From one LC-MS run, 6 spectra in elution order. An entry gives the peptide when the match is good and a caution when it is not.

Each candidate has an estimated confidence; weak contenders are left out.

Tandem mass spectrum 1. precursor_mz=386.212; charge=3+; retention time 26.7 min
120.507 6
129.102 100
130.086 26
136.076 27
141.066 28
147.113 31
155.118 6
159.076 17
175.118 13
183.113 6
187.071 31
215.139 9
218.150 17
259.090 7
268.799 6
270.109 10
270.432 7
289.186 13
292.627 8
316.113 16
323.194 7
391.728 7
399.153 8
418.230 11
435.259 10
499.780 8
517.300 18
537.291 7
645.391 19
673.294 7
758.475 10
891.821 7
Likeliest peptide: TGEE[Dehydrated]IKVEAAK
Match probability: 0.65
Other candidates: TGE[Dehydrated]EIKVEAAK (confidence 0.10); T[Dehydrated]GEEIKVEAAK (confidence 0.10)
The site of the modification is ambiguous.
Protein: Histone-like DNA-binding protein (HU) (hup, Q1LHG6)
Ions assigned (top candidate):
y1-18 129.102
y1 147.113
internal-GE 187.071
b2-18 141.066
y1-17 130.086
y6 645.391
y5 517.300
y2 218.150
b2 159.076
y3 289.186
y4 418.230
y7 758.475
b3-18 270.109
y8^2+ 435.259
b4 399.153
y9^2+ 499.780

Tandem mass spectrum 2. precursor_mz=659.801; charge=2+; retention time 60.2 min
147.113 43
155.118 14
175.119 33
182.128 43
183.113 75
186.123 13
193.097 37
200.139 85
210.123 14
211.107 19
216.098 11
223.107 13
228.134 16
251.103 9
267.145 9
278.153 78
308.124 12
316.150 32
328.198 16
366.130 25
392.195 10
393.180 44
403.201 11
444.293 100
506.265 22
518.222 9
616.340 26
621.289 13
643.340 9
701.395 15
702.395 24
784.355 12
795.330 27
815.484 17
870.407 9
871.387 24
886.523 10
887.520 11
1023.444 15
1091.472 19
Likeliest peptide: QVGYSYDIN[Deamidated]MK
Match probability: 0.98
Other candidates: none close
Intensity explained: 50% | Bond coverage: 8 of 10 | Protein: Glutamate and aspartate transporter subunit periplasmic-binding component of ABC superfamily (gltI, Q1LRE1)
Ions assigned:
a2 200.139
y2 278.153
y3 393.180
y1 147.113
b7-18 795.330
internal-SYD 366.130
y7 871.387
y4 506.265
b2-17 211.107
y9 1091.472
b2 228.134
b9-18 1023.444
b2-18 210.123
internal-YS-28 223.107
y5 621.289
internal-GYS 308.124
y6 784.355
internal-YS 251.103
b3-18 267.145
b5-17 518.222

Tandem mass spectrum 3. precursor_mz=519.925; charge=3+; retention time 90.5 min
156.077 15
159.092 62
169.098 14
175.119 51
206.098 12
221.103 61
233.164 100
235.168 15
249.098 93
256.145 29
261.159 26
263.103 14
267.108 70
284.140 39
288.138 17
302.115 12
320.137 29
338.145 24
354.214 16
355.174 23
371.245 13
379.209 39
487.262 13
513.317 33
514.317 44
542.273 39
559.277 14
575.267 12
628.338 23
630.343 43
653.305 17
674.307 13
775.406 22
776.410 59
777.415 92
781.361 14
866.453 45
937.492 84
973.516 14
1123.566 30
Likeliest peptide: EHAPWALT[Dehydrated]QYGFR
Match probability: 0.85
Other candidates: none close
Intensity explained: 51% | Bond coverage: 8 of 12 | Protein: 3-isopropylmalate dehydratase small subunit (leuD, Q1LKH6)
Ions assigned:
b2-18 249.098
y8 937.492
b2 267.108
imm. W 159.092
y1 175.119
y7 866.453
y4 542.273
internal-PW 284.140
y3 379.209
y9 1123.566
b3-18 320.137
internal-PW-28 256.145
b3 338.145
internal-APW 355.174
y5-17 653.305
internal-AP 169.098
b6-18 674.307

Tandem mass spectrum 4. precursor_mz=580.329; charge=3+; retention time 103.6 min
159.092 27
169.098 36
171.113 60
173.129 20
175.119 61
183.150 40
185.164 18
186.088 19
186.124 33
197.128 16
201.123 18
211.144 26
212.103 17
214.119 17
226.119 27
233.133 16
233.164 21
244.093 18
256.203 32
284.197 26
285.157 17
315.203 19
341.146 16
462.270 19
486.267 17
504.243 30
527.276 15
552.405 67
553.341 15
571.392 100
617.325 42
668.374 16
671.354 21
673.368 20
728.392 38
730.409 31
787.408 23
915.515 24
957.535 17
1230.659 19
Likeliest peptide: GILPQDSLK[Carbamidomethyl]LLAEER
Match probability: 0.75
Other candidates: none close
Ions assigned:
y1 175.119
b2 171.113
y5 617.325
y12^2+ 728.392
a3 256.203
y6 730.409
y4 504.243
b3 284.197
y11-17^2+ 671.354
y10 1230.659
internal-PQD 341.146

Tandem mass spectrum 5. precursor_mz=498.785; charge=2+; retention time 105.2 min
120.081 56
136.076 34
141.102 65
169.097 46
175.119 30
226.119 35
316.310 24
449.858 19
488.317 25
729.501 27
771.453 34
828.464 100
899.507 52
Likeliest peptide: PAGPWLVTR
Match probability: 0.99
Other candidates: none close
Intensity explained: 71% | Bond coverage: 5 of 8 | Protein: Fumarylacetoacetate hydrolase family protein (Rmet_0020, Q1LSH0)
Ions assigned:
y7 828.464
a2 141.102
y8 899.507
b2 169.097
b3 226.119
y6 771.453
y1 175.119
y4 488.317

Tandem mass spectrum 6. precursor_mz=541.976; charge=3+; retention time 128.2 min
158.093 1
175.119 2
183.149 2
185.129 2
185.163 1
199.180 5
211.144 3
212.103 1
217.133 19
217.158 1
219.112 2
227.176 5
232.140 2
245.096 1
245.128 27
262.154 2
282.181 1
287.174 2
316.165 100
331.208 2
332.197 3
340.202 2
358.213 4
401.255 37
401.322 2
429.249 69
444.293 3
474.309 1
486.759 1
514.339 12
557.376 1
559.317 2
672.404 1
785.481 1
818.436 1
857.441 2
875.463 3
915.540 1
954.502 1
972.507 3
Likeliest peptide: IVDPNAVELDLLVGR picked at isotope +1
Match probability: 0.90
Other candidates: none close
Intensity explained: 5% | Bond coverage: 7 of 14 | Protein: Heavy metal cation tricomponent efflux membrane fusion protein NimB (CzcB-like) (nimB, Q1LBD5)
Ions assigned:
y4 444.293
y3 331.208
y1 175.119
y2 232.140
y6 672.404
a2 185.163
y5 557.376
y7 785.481
y1-17 158.093

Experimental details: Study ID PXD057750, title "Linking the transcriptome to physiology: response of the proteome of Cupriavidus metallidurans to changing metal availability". organism=Cupriavidus metallidurans CH34. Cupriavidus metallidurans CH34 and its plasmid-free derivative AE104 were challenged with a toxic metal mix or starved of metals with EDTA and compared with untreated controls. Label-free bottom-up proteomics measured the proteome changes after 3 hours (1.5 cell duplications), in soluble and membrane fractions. Experimental condition: medium: Tris-buffered mineral salt medium with sodium gluconate. For digestion, trypsin was used. Fragmentation was carried out by HCD, with Orbitrap Exploris 480 as the instrument.